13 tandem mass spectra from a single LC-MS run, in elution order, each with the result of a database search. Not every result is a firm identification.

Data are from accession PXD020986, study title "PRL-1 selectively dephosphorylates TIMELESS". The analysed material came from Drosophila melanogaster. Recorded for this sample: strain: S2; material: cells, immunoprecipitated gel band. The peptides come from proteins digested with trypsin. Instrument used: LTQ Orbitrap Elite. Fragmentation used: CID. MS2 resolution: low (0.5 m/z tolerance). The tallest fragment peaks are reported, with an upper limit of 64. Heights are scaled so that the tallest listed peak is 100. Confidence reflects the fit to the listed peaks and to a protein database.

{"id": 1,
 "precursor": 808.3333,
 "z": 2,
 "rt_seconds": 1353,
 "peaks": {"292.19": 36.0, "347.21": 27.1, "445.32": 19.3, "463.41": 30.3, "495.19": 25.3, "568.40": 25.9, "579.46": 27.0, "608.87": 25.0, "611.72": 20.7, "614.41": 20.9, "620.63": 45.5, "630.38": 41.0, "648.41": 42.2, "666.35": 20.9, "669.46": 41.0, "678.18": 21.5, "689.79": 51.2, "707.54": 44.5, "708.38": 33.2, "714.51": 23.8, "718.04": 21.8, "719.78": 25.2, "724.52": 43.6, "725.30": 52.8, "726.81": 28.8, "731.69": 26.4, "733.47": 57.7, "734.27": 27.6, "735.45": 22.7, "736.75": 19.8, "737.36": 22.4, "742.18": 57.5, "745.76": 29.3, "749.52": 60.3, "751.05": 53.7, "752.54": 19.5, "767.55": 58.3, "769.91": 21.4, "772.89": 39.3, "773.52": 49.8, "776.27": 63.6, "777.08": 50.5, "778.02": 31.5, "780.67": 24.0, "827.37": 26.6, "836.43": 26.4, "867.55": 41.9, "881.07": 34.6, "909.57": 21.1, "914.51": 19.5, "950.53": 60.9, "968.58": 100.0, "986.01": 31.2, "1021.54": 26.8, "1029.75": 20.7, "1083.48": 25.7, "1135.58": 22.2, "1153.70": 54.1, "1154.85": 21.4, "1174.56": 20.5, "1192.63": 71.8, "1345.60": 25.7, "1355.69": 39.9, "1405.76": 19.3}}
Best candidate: SDPYGQTGGSGNAYQN
Confidence: high
Formula: C66H94N20O28
Cleavages seen: 6 of 15
Source protein: Protein lingerer (lig, Q86S05)
Residues: 694-709
Order not fixed by the main ion series: S1-Y4, G5-Q6, G8-S10, G11-A13, Q15-N16
Fragment annotation: 666.35 y6, 867.55 y9 +GGS, 968.58 y10 +T, 1153.70 y12 +GQ, 463.41 b4, 648.41 b6 +GQ, 749.52 b7 +T, 950.53 b10 +GGS, 1192.63 b13 +GNA, 1355.69 b14 +Y, 1135.58 y12-18, 445.32 b4-18, 630.38 b6-18, 1174.56 b13-18, 1154.85 y12 M+1

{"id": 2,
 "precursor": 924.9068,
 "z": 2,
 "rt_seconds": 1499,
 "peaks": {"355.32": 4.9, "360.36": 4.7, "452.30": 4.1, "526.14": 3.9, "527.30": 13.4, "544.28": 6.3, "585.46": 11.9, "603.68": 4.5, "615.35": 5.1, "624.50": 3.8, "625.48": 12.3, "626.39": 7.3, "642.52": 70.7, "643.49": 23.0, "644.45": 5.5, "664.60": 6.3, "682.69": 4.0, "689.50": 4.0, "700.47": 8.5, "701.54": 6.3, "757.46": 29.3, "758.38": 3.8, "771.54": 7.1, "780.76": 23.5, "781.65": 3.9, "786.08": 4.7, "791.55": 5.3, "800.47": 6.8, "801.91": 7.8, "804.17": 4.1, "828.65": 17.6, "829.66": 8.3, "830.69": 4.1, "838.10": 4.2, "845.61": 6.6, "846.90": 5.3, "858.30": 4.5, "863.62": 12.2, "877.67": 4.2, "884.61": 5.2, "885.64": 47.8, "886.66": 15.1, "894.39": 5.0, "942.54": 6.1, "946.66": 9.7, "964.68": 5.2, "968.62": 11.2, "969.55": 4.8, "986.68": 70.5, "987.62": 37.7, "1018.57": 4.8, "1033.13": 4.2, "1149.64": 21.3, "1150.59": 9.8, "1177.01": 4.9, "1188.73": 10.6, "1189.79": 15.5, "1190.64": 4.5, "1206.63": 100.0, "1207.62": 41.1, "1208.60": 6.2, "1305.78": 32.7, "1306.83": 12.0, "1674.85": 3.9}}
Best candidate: GD(cam)QGEVGYTGADGPQGQR
Confidence: very low
Alternatives: GDQGE(cam)VGYTGADGPQGQR (very low); (cam)-GDQGEVGYTGADGPQGQR (very low)
Fragment annotation (first sequence): 360.36 y3 +GQR, 585.46 y5 +PQ, 642.52 y6 +G, 757.46 y7 +D, 828.65 y8 +A, 885.64 y9 +G, 986.68 y10 +T, 1149.64 y11 +Y, 1206.63 y12 +G, 1305.78 y13 +V, 544.28 b5, 700.47 b7 +VG, 863.62 b8 +Y, 964.68 b9 +T, 1674.85 b17, 624.50 y6-18, 968.62 y10-18, 1188.73 y12-18, 527.30 b5-17, 845.61 b8-18, 946.66 b9-18, 615.35 a6, 625.48 b6-18 or y6-17, 1189.79 b12-18 or y12-17, 758.38 y7 M+1, 829.66 y8 M+1, 886.66 y9 M+1, 987.62 y10 M+1, 1150.59 y11 M+1, 1306.83 y13 M+1

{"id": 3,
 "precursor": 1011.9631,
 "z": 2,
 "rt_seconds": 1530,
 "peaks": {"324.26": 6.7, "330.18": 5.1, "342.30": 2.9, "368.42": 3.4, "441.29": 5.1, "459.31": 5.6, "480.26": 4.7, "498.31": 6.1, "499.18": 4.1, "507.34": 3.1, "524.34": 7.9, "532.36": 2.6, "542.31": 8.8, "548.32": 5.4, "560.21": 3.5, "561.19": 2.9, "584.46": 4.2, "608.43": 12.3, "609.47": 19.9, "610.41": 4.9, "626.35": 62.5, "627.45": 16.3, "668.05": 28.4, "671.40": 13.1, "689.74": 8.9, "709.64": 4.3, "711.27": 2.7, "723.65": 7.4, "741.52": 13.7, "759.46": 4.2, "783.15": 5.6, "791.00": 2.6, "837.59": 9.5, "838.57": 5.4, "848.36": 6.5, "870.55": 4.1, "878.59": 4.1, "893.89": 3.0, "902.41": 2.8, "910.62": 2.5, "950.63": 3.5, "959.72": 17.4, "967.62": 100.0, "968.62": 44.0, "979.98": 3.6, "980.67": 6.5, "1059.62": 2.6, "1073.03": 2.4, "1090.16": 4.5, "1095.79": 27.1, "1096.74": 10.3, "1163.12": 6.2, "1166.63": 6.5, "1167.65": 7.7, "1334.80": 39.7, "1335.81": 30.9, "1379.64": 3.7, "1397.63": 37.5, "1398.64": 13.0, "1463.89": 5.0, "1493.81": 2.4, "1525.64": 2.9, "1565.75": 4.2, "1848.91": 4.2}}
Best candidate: (fo)-TAEETEPAAKPEDQPPER
Confidence: medium
Alternatives: T(fo)AEETEPAAKPEDQPPER (very low)
Fragment annotation (first sequence): 498.31 y4, 626.35 y5 +Q, 741.52 y6 +D, 870.55 y7 +E, 967.62 y8 +P, 1095.79 y9 +K, 548.32 y9^2, 1166.63 y10 +A, 1334.80 y12 +PA, 668.05 y12^2, 1463.89 y13 +E, 783.15 y14^2 +T, 330.18 b3 +(fo)-TAE, 459.31 b4 +E, 560.21 b5 +T, 689.74 b6 +E, 1397.63 b13, 1525.64 b14 +Q, 1848.91 b17 +PPE, 480.26 y4-18, 608.43 y5-18, 609.47 y5-17, 950.63 y8-17, 441.29 b4-18, 542.31 b5-18, 671.40 b6-18, 910.62 b9-18, 1379.64 b13-18, 532.36 a5, 610.41 y5-17 M+1, 627.45 y5 M+1, 968.62 y8 M+1, 1096.74 y9 M+1, 1335.81 y12 M+1, 1398.64 b13 M+1

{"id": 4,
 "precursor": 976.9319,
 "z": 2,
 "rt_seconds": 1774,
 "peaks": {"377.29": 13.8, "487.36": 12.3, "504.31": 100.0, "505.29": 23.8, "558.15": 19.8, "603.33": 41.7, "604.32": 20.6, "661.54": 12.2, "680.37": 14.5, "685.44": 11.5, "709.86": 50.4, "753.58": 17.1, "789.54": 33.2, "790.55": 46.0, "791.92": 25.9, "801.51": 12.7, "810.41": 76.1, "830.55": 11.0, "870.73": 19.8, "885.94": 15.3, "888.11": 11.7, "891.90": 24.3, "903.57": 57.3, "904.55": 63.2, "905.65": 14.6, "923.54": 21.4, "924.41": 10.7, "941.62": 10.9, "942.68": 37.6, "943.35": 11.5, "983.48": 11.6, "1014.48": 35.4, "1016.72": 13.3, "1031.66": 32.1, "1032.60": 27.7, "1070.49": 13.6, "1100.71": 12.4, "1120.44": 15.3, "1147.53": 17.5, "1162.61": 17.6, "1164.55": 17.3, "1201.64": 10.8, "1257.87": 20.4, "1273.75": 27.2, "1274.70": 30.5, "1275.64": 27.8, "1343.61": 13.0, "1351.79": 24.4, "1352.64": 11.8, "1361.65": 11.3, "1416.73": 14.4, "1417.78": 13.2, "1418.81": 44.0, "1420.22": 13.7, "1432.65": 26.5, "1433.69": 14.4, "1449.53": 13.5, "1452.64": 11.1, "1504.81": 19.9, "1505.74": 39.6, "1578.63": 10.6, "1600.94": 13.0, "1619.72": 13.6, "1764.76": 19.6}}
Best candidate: (cam)-NYNSGSGGQQNWVQNSR
Confidence: medium
Fragment annotation: 504.31 y4, 603.33 y5 +V, 789.54 y6 +W, 903.57 y7 +N, 1031.66 y8 +Q, 1273.75 y11 +GGQ, 1417.78 y13 +GS, 1504.81 y14 +S, 680.37 b6, 1164.55 b11, 487.36 y4-17, 904.55 b9-18, 1147.53 b11-17, 1432.65 b13-17, 505.29 y4 M+1, 604.32 y5 M+1, 905.65 b9-18 M+1, 1433.69 b13-17 M+1

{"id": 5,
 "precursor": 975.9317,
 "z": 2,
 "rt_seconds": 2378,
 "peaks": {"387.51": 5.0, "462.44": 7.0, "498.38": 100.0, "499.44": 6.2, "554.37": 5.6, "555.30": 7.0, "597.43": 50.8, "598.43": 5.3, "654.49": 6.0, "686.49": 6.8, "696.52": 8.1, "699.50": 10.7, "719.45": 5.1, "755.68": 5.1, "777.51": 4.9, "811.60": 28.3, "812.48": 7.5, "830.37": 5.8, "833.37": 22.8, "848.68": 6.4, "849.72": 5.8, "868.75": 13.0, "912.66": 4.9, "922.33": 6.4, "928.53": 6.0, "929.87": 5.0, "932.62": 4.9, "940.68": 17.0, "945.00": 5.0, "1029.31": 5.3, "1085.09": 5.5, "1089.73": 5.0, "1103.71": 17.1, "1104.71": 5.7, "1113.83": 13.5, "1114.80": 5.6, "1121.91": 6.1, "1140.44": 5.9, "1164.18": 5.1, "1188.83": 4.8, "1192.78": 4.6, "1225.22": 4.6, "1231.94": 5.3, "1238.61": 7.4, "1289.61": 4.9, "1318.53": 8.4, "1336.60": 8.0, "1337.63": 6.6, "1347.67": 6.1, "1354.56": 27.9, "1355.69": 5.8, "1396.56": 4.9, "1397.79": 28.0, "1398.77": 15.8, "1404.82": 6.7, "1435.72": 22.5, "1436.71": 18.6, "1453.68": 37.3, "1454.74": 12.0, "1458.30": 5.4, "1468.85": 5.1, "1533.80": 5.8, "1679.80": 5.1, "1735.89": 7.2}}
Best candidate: SQTTEDE(cam)YEDVVPEPR
Confidence: very low
Alternatives: SQTTE(cam)DEYEDVVPEPR (very low); SQTTED(cam)EYEDVVPEPR (very low)
Fragment annotation (first sequence): 498.38 y4, 597.43 y5 +V, 696.52 y6 +V, 811.60 y7 +D, 940.68 y8 +E, 1103.71 y9 +Y, 1289.61 y10 +E(cam), 1404.82 y11 +D, 1735.89 y14 +TTE, 868.75 y14^2, 932.62 y15^2 +Q, 1140.44 b9, 1354.56 b11 +DV, 1453.68 b12 +V, 1679.80 b14 +PE, 830.37 b7-18, 1238.61 b10-17, 1336.60 b11-18, 1435.72 b12-18, 499.44 y4 M+1, 598.43 y5 M+1, 812.48 y7 M+1, 1104.71 y9 M+1, 1355.69 b11 M+1, 1454.74 b12 M+1

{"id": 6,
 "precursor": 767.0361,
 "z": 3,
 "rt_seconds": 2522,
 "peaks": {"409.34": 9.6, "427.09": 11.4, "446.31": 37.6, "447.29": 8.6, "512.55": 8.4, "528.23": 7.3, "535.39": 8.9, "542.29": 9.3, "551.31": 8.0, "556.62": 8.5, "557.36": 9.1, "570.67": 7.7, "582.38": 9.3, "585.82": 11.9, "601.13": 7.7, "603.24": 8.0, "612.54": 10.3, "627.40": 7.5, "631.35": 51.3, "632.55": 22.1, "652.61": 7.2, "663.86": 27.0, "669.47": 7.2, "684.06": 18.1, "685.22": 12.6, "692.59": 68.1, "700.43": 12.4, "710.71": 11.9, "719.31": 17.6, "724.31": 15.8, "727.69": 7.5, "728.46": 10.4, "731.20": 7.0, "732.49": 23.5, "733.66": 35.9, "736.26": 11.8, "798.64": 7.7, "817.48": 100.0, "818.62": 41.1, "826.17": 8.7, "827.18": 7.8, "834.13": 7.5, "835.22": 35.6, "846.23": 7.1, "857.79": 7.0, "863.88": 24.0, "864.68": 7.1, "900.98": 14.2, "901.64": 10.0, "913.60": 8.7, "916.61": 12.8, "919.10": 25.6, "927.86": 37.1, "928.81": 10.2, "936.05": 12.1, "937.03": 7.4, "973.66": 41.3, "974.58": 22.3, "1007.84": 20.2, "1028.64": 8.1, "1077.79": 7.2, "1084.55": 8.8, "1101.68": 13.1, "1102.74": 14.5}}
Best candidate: DGINGEKGEQGLQGVWGQP(ox)GEK
Confidence: medium
Fragment annotation: 446.31 y4, 631.35 y6 +GQ, 817.48 y7 +W, 409.34 y7^2, 916.61 y8 +V, 973.66 y9 +G, 1101.68 y10 +Q, 551.31 y10^2, 700.43 y13^2 +QGL, 857.79 y16^2 +KGE, 1007.84 y19^2 +NGE, 1028.64 b10, 663.86 b13^2 +GLQ, 692.59 b14^2 +G, 835.22 b16^2 +VW, 863.88 b17^2 +G, 927.86 b18^2 +Q, 557.36 y5-17, 627.40 y12-18^2, 826.17 b16-18^2, 447.29 y4 M+1, 818.62 y7 M+1, 974.58 y9 M+1

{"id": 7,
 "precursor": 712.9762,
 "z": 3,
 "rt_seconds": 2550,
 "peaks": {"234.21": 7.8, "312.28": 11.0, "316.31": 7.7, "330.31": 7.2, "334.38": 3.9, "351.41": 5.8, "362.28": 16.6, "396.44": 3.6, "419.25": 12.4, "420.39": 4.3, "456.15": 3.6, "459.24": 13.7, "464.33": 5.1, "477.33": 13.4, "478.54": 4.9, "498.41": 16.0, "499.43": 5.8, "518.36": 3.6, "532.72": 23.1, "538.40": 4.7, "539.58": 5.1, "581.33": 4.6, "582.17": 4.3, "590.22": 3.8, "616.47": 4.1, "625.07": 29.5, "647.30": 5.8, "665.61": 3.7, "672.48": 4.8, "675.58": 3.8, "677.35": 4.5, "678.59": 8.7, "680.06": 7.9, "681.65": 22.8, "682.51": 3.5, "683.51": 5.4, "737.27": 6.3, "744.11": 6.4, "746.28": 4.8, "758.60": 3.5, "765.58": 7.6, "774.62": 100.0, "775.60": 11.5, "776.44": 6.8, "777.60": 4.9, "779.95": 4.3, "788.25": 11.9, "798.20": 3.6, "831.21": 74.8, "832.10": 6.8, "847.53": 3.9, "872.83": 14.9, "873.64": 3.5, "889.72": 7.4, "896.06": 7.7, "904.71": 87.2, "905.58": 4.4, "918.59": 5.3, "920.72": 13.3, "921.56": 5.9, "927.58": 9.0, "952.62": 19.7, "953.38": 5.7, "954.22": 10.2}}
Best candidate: (fo)-DSVM(ox)LGEISPHHDYYDSK
Confidence: medium
Alternatives: DS(fo)VM(ox)LGEISPHHDYYDSK (very low)
Source protein: Period circadian protein (per, P07663)
Residues: 588-605
Fragment annotation (first sequence): 234.21 y2 +SK, 927.58 y7, 532.72 y8^2 +H, 581.33 y9^2 +P, 625.07 y10^2 +S, 681.65 y11^2 +I, 774.62 y13^2 +GE, 831.21 y14^2 +L, 904.71 y15^2 +M(ox), 954.22 y16^2 +V, 330.31 b3 +(fo)-DSV, 477.33 b4 +M(ox), 647.30 b6 +LG, 952.62 b16^2, 312.28 b3-18, 459.24 b4-18

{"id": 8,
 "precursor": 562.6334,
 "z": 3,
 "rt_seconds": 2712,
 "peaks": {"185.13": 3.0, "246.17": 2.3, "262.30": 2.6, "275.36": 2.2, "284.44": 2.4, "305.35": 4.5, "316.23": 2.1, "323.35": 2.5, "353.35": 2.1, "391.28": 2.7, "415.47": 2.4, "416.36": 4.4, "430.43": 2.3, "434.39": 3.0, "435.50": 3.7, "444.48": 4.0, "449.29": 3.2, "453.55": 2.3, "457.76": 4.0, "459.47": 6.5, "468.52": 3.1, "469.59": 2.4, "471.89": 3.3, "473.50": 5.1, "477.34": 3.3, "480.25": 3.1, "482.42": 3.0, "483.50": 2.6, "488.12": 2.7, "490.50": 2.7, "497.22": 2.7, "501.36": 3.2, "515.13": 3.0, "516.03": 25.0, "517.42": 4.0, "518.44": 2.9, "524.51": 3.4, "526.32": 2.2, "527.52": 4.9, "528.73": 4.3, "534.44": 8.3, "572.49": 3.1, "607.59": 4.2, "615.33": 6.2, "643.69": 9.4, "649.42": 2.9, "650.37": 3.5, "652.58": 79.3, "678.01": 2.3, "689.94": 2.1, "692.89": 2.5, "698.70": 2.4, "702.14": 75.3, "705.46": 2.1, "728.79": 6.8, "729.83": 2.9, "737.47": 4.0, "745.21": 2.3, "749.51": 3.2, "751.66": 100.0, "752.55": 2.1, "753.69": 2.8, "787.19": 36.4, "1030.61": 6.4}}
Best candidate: IAVVC(cam)IPSED(cam)ELKR
Confidence: very low
Alternatives: IAVVC(cam)IPSE(cam)DELKR (very low); IAVVC(cam)IPSEDE(cam)LKR (very low); IAVVC(cam)IPSEDELK(cam)R (very low)
Fragment annotation (first sequence): 416.36 y3 +LKR, 1030.61 y8, 516.03 y8^2, 572.49 y9^2 +I, 652.58 y10^2 +C(cam), 702.14 y11^2 +V, 751.66 y12^2 +V, 787.19 y13^2 +A, 185.13 b2 +IA, 643.69 y10-18^2 or y10-17^2

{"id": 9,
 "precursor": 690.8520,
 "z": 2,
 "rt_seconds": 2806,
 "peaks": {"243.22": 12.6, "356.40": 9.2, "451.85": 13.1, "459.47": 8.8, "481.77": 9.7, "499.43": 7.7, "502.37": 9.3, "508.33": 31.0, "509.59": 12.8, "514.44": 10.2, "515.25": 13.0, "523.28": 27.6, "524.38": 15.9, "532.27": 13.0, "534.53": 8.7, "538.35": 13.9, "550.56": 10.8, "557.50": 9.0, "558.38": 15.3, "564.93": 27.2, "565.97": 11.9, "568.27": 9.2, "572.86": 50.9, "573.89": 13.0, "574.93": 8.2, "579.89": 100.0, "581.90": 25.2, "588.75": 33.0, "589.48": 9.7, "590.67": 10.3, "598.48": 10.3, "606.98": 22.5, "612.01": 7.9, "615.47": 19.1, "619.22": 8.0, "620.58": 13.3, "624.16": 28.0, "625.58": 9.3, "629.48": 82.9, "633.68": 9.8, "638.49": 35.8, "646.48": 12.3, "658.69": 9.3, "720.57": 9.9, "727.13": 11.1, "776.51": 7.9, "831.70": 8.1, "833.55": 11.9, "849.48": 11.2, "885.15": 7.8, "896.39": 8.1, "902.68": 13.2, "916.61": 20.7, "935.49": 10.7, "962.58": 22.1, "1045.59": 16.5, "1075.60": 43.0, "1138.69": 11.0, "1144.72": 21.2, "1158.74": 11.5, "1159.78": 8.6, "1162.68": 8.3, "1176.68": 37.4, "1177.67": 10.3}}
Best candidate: LELPHENELTVS
Confidence: high
Formula: C60H97N15O22
Cleavages seen: 7 of 11
Source protein: Period circadian protein (per, P07663)
Residues: 574-585
Order not fixed by the main ion series: L1-E2, P4-N7
Fragment annotation: 1138.69 y10, 243.22 b2 +LE, 356.40 b3 +L, 833.55 b7, 962.58 b8 +E, 1075.60 b9 +L, 1176.68 b10 +T, 588.75 b10^2, 638.49 b11^2 +V, 1158.74 b10-18, 1159.78 b10-18 M+1, 1177.67 b10 M+1

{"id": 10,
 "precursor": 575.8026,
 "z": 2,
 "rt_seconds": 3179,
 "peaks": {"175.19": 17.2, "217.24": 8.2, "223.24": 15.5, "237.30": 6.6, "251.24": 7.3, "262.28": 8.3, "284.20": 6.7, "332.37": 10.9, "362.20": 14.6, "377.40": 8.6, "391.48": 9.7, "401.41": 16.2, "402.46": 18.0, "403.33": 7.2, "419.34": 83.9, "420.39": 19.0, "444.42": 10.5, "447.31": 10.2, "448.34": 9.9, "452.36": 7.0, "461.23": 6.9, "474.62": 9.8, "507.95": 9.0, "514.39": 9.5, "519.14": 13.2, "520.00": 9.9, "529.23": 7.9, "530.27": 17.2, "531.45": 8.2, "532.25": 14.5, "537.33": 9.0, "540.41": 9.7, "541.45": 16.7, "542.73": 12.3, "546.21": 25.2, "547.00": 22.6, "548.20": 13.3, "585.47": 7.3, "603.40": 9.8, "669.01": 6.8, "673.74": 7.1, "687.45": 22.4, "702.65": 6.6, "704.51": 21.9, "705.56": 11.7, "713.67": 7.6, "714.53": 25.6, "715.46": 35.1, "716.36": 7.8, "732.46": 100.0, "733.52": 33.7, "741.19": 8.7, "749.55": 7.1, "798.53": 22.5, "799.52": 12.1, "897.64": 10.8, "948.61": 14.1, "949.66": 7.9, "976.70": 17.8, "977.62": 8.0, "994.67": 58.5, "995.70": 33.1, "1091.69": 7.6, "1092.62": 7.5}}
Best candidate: RPVSYEPFR
Confidence: high
Formula: C53H79N15O14
Cleavages seen: 6 of 8
Source protein: Period circadian protein (per, P07663)
Residues: 331-339
Order not fixed by the main ion series: S4-Y5, P7-F8
Fragment annotation: 175.19 y1 +R, 419.34 y3 +PF, 798.53 y6 +SYE, 897.64 y7 +V, 994.67 y8 +P, 603.40 b5, 732.46 b6 +E, 976.70 b8 +PF, 401.41 y3-18, 530.27 y4-18, 237.30 b2-17, 585.47 b5-18, 714.53 b6-18, 715.46 b6-17, 420.39 y3 M+1, 716.36 b6-17 M+1, 733.52 b6 M+1, 799.52 y6 M+1, 977.62 b8 M+1, 995.70 y8 M+1

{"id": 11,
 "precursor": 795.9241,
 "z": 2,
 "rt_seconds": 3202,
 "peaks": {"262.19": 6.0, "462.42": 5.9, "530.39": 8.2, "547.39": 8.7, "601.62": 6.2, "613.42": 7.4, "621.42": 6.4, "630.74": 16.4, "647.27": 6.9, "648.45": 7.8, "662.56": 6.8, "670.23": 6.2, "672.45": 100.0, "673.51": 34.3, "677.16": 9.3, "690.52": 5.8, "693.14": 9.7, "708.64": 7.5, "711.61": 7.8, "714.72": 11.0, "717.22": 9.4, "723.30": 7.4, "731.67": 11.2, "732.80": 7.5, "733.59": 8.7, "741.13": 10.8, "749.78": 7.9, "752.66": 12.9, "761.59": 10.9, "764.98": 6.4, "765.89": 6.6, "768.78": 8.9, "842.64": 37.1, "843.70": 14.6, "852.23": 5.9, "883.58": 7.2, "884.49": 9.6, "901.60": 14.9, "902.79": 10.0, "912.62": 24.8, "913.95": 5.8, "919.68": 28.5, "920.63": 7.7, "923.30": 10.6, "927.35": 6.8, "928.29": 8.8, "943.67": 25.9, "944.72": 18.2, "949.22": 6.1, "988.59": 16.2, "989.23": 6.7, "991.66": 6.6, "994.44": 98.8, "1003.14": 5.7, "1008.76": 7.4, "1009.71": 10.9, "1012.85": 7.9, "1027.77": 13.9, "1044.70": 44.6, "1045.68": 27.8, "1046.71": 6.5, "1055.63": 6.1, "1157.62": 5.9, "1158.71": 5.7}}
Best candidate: FASQITTGIPIAESR
Confidence: high
Formula: C70H115N19O23
Cleavages seen: 6 of 14
Source protein: Period circadian protein (per, P07663)
Residues: 286-300
Order not fixed by the main ion series: F1-I5, G8-I9, P10-I11, A12-E13, S14-R15
Fragment annotation: 262.19 y2 +SR, 462.42 y4 +AE, 672.45 y6 +PI, 842.64 y8 +GI, 943.67 y9 +T, 1044.70 y10 +T, 547.39 b5, 648.45 b6 +T, 919.68 b9 +TGI, 530.39 b5-17, 901.60 b9-18, 673.51 y6 M+1, 843.70 y8 M+1, 902.79 b9-18 M+1, 920.63 b9 M+1, 944.72 y9 M+1, 1045.68 y10 M+1

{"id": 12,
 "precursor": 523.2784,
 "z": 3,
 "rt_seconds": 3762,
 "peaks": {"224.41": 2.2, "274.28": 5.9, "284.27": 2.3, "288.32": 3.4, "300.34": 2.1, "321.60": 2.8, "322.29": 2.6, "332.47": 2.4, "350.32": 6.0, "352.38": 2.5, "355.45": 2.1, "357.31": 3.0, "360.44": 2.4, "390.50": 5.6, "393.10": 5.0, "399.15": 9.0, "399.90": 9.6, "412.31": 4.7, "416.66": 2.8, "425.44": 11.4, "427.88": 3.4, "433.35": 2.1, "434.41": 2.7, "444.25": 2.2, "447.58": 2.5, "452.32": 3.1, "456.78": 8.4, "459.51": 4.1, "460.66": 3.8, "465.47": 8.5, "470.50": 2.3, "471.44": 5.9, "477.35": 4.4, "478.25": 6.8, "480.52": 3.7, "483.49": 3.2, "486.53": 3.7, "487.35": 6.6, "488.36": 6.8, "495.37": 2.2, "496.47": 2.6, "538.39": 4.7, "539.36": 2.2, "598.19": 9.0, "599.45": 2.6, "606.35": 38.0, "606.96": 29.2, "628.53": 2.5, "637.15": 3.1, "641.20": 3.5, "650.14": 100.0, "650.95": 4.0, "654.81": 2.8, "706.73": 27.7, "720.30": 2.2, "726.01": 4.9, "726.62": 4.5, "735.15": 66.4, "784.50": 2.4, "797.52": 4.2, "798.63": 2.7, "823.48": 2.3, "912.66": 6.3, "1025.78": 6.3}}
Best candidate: no confident match

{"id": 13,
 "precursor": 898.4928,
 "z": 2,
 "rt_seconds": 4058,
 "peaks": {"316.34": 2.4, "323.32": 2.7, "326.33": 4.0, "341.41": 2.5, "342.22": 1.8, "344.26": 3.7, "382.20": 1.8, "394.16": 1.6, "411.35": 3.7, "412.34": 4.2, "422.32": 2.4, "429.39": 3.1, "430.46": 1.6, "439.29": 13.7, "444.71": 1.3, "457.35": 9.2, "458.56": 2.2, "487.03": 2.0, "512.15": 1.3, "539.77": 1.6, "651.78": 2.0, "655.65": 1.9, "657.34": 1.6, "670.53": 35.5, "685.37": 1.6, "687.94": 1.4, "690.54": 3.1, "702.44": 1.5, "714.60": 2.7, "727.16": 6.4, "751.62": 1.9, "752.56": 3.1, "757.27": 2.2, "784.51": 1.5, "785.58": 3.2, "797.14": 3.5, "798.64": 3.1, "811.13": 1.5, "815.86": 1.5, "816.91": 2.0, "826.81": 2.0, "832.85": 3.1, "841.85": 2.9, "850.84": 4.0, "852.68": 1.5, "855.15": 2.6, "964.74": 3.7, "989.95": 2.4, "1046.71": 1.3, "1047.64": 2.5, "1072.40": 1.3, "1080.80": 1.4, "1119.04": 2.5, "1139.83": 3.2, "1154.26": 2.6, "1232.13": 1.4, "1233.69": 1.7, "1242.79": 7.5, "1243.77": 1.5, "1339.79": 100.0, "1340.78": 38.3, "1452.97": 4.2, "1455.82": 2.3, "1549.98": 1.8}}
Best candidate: GGSAAIPPVTLTES(fo)LLNK
Confidence: very low
Alternatives: GGSAAIPPVTLT(fo)ESLLNK (very low)
Fragment annotation (first sequence): 1242.79 y11, 1339.79 y12 +P, 670.53 y12^2, 1452.97 y13 +I, 727.16 y13^2, 344.26 b5, 457.35 b6 +I, 964.74 b11, 714.60 y6-17, 326.33 b5-18, 439.29 b6-18, 1047.64 b12-18, 316.34 a5, 429.39 a6, 1243.77 y11 M+1, 1340.78 y12 M+1